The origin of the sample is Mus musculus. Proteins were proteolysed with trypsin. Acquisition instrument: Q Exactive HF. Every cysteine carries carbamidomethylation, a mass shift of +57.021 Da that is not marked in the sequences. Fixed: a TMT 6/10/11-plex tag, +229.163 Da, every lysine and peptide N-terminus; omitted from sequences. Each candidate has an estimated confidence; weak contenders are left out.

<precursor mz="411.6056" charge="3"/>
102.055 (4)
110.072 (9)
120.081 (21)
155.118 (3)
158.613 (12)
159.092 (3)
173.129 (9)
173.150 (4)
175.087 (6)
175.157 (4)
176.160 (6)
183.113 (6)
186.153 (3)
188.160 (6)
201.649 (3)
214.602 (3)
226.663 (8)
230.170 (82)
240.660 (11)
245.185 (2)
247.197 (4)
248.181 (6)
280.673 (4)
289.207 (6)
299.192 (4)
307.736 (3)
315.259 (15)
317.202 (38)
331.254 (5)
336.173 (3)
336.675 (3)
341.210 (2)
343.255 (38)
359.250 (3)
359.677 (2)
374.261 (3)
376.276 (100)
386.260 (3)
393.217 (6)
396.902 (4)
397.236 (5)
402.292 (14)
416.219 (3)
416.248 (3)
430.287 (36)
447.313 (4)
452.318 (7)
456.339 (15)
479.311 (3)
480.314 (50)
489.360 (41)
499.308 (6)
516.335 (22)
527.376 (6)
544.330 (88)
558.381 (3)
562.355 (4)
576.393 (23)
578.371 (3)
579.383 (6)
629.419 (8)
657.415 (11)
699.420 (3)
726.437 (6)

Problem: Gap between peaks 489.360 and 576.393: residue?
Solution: The residue matching the gap of 87.033 is serine (S), residue mass 87.032.

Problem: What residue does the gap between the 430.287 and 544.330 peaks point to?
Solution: gap=114.043; residue=asparagine (N); residue mass=114.043

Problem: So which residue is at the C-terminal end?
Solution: It is lysine (K).

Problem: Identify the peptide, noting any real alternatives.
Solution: SLNLSLK (95%)

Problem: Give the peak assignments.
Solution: tag ion 230.17; y2^2+ 245.19; a1 289.21; b1 317.20; y1-NH3 359.25; y1 376.28; a2 402.29; b2 430.29; y2 489.36; a3 516.34; b3 544.33; y3-H2O 558.38; y3 576.39; a4 629.42; b4 657.42; b5-H2O 726.44

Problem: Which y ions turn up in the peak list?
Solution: y1, y2 and y3.

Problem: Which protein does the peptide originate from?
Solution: NADH-ubiquinone oxidoreductase chain 5 (Mtnd5, P03921), residues 541 to 547; the same sequence is also encoded elsewhere (other genes: 4).

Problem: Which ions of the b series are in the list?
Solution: b1, b2, b3 and b4.